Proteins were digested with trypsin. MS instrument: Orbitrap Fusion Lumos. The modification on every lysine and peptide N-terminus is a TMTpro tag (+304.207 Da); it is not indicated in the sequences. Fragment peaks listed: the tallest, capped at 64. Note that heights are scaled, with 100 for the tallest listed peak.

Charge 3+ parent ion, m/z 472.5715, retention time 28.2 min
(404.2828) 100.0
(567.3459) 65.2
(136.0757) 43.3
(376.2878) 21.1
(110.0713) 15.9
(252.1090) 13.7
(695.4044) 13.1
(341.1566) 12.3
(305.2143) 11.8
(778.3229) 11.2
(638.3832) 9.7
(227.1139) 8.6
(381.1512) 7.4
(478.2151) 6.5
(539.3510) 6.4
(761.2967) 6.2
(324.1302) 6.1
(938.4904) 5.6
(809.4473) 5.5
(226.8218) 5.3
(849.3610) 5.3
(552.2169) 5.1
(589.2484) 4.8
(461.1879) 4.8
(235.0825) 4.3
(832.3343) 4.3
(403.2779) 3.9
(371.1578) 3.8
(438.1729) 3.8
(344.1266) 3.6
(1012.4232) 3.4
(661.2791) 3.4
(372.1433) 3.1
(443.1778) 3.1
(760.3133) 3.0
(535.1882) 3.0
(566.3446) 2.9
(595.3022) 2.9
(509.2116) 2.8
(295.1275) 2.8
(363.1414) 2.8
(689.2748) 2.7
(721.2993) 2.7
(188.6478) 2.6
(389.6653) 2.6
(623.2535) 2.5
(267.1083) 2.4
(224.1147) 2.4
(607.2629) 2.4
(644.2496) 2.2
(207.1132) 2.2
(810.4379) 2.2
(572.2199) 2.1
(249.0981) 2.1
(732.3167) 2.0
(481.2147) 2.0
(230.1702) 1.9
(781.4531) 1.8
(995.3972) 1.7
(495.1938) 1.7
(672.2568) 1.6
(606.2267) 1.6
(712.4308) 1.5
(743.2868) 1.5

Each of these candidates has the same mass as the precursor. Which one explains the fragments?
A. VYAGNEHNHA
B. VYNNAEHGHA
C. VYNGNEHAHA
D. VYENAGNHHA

Chosen: A (VYAGNEHNHA). Matching b and y ions: 16 for A, 6 for B, 6 for C and 9 for D.

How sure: 99%
Labelled peaks:
| m/z | ion |
|---|---|
| 404.2828 | b1 |
| 567.3459 | b2 |
| 136.0757 | imm(Y) |
| 376.2878 | a1 |
| 110.0713 | imm(H) |
| 252.1090 | internal HN |
| 695.4044 | b4 |
| 341.1566 | y3 |
| 305.2143 | whole tag |
| 778.3229 | y7 |
| 638.3832 | b3 |
| 227.1139 | y2 |
| 381.1512 | y7-NH3(2+) |
| 478.2151 | y4 |
| 539.3510 | a2 |
| 761.2967 | y7-NH3 |
| 324.1302 | y3-NH3 |
| 938.4904 | b6 |
| 809.4473 | b5 |
| 849.3610 | y8 |
| 589.2484 | y5-H2O |
| 461.1879 | y4-NH3 |
| 832.3343 | y8-NH3 |
| 438.1729 | internal GNEH |
| 1012.4232 | y9 |
| 760.3133 | y7-H2O |
| 595.3022 | b8(2+) |
| 295.1275 | y5-H2O(2+) |
| 721.2993 | y6 |
| 389.6653 | y7(2+) |
| 267.1083 | internal EH |
| 224.1147 | internal HN-CO |
| 607.2629 | y5 |
| 249.0981 | internal EH-H2O |
| 781.4531 | a5 |
| 995.3972 | y9-NH3 |
| 495.1938 | internal NEHN |